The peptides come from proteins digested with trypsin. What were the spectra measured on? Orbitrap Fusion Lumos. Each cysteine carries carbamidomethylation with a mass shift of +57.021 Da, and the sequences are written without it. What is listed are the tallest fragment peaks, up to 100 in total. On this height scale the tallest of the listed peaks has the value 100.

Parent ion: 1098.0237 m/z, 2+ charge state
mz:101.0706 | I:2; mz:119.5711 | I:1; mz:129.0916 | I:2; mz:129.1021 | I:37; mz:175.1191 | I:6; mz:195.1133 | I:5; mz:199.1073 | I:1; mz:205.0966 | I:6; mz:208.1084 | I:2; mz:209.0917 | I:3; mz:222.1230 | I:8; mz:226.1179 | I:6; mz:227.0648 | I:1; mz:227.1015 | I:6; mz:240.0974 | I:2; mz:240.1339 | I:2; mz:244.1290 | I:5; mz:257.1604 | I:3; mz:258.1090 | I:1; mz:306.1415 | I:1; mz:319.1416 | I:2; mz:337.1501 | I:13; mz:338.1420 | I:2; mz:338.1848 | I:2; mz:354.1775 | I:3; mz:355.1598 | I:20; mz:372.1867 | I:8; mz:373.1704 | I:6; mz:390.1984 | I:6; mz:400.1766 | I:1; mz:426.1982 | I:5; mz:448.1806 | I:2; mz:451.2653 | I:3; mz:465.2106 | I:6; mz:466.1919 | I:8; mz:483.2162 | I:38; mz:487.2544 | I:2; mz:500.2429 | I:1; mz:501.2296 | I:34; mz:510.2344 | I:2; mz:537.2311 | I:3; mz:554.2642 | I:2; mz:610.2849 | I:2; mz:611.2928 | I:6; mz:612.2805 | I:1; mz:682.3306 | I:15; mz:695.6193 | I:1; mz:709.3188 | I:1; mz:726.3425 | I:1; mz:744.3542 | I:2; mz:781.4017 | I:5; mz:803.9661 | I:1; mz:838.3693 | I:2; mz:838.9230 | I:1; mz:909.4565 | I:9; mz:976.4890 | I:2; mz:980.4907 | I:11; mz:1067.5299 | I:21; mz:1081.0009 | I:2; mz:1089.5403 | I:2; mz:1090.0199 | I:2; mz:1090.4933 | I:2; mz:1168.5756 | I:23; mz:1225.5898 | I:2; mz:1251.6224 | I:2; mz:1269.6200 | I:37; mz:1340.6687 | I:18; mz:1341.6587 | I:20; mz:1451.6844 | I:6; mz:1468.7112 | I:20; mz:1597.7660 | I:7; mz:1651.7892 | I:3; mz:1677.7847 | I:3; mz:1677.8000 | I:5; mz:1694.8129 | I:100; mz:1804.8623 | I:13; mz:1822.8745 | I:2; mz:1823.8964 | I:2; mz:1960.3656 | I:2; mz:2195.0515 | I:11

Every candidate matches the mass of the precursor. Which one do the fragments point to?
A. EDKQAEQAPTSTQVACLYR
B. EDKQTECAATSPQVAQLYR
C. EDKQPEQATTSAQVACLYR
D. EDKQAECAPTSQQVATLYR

Option C: EDKQPEQATTSAQVACLYR. Looking at matched b and y ions, we get 11 for A, 7 for B, 18 for C and 7 for D.

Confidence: 0.99
Peak annotations:
* 101.0706 = imm(Q)
* 175.1191 = y1
* 199.1073 = PE-CO internal
* 209.0917 = PE-H2O internal
* 226.1179 = QP internal
* 227.0648 = b2-H2O
* 227.1015 = PE internal
* 240.0974 = EQ-H2O internal
* 244.1290 = DK internal
* 257.1604 = KQ internal
* 258.1090 = EQ internal
* 338.1848 = y2
* 355.1598 = b3-H2O
* 372.1867 = DKQ internal
* 373.1704 = b3
* 426.1982 = PEQA internal
* 451.2653 = y3
* 483.2162 = b4-H2O
* 501.2296 = b4
* 611.2928 = y4
* 682.3306 = y5
* 709.3188 = b6-H2O
* 726.3425 = y13-NH3²⁺
* 781.4017 = y6
* 838.3693 = b7-NH3
* 909.4565 = y7
* 980.4907 = y8
* 1067.5299 = y9
* 1168.5756 = y10
* 1251.6224 = y11-H2O
* 1269.6200 = y11
* 1340.6687 = y12
* 1451.6844 = y13-NH3
* 1468.7112 = y13
* 1597.7660 = y14
* 1677.7847 = y15-NH3
* 1694.8129 = y15
* 1804.8623 = y16-H2O
* 1822.8745 = y16